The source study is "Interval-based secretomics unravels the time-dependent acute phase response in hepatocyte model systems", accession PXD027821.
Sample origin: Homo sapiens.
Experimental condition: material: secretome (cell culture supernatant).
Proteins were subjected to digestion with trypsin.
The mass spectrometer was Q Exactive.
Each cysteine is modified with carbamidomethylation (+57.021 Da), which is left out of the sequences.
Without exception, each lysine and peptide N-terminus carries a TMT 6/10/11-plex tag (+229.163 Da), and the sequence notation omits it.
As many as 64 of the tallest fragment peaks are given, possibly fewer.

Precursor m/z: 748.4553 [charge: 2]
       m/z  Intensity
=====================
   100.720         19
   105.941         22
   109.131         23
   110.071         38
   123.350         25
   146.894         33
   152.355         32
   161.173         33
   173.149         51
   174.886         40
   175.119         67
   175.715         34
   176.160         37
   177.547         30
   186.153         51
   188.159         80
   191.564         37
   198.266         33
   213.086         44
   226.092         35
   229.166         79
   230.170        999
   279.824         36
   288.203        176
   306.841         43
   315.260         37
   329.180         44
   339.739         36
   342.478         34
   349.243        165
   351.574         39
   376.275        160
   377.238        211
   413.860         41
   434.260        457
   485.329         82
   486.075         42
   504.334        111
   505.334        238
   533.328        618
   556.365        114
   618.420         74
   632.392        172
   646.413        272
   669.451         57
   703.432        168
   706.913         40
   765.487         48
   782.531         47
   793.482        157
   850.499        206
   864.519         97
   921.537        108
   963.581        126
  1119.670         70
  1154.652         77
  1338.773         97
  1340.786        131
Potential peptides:
1) FGVIFAGAQK [0.99]
Modified residues: only the fixed ones
Elemental formula: C66[13C]8H116N14[15N]2O16
Share of listed intensity explained: 69%
Species: Homo sapiens
Measured neutral mass: 1494.896 Da
Order not shown by the fragments: none
Explained peaks: 230.170 (whole tag), 533.328 (b(3)), 434.260 (b(2)), 646.413 (b(4)), 505.334 (a(3)), 377.238 (b(1)), 850.499 (y(6)), 632.392 (y(4)), 703.432 (y(5)), 349.243 (a(1)), 376.275 (y(1)), 793.482 (b(5)), 963.581 (y(7)), 504.334 (y(2)), 921.537 (b(7)), 864.519 (b(6)), 618.420 (a(4)), 1119.670 (y(9)), 765.487 (a(5))